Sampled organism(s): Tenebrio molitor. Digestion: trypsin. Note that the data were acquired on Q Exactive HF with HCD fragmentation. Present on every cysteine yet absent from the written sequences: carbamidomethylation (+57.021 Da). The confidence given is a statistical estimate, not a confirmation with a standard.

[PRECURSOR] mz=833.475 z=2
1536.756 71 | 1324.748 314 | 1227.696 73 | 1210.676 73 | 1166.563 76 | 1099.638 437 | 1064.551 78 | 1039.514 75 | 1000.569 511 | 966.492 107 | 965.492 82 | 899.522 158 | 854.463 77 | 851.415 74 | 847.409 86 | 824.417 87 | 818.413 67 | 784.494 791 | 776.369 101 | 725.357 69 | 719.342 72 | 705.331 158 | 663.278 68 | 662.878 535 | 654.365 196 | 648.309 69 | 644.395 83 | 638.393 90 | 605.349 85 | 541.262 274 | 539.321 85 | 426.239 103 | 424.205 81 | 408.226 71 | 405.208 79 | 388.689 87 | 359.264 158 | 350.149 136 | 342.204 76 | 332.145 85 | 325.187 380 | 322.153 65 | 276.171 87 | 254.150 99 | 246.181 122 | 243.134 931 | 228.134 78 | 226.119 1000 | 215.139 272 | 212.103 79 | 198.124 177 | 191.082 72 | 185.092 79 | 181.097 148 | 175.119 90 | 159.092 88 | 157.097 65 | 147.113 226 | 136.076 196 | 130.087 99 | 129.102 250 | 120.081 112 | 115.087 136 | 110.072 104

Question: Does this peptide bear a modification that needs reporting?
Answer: No modifications to list.

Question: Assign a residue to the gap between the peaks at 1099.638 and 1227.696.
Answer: A difference of 128.058 is observed; it matches glutamine (Q), residue mass 128.059.

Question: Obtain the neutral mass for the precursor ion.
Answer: 1664.935 Da, the result of (m/z minus 1.00728) times 2.

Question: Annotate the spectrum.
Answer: 129.102 y1-18, 130.087 y1-17, 147.113 y1, 198.124 int. PQ-28, 212.103 int. PN, 215.139 a2, 226.119 int. PQ, 228.134 int. QV, 243.134 b2, 246.181 y2, 325.187 int. VPQ, 342.204 b3, 359.264 y3, 426.239 int. PQVT, 539.321 int. PNTIL, 541.262 int. PQVTD, 605.349 y11-18^2, 638.393 int. PNTILV, 654.365 y12-17^2, 662.878 y12^2, 784.494 y7, 899.522 y8, 1000.569 y9, 1099.638 y10, 1210.676 y11-17, 1227.696 y11, 1324.748 y12

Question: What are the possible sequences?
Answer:
#1 LEVPQVTDPNTILVK: 99%

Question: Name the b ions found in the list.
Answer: b2 and b3.

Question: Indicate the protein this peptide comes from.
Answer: Uncharacterized protein (GEV33_011695, A0A8J6HA95), residues 18 to 32.

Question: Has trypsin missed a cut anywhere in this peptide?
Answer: Zero.